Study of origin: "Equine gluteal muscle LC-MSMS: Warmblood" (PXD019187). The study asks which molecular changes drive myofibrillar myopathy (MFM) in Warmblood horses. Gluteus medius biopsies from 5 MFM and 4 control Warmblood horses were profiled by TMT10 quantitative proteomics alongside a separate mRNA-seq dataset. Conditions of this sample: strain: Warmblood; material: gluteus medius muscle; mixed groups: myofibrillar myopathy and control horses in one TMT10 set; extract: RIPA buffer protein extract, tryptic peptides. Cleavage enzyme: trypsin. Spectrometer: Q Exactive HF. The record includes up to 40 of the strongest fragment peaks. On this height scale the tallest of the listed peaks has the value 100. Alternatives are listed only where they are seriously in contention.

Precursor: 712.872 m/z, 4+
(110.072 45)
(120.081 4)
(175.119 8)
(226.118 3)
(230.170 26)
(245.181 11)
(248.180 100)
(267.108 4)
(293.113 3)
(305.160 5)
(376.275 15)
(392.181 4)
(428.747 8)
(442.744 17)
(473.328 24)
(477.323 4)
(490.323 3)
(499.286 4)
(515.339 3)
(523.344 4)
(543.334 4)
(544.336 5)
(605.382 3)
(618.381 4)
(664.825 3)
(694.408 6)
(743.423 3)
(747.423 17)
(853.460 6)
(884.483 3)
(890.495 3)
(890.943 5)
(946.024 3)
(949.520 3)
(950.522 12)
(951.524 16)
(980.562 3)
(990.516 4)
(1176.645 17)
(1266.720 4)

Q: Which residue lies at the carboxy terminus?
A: Lysine, K.

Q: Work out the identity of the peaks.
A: 110.07 is imm H; 230.17 is whole tag; 442.74 is b5^2; 747.42 is b4; 376.28 is y1; 853.46 is y5; 890.94 is y13^2; 618.38 is b3; 990.52 is y6; 499.29 is b6^2; 523.34 is y2; 120.08 is imm F; 490.32 is b2; 884.48 is b5

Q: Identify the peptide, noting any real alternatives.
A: [+229.1629]-FLQEHLAPQAHEIDHSNEFK[+229.1629]
Match probability: 0.99

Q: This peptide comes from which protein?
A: Isovaleryl-CoA dehydrogenase, mitochondrial (IVD, A0A5F5PP93), residues 59 to 78.

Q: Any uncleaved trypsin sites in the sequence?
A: None were missed.

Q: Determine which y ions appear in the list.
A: y1, y2, y5, y6 and y13.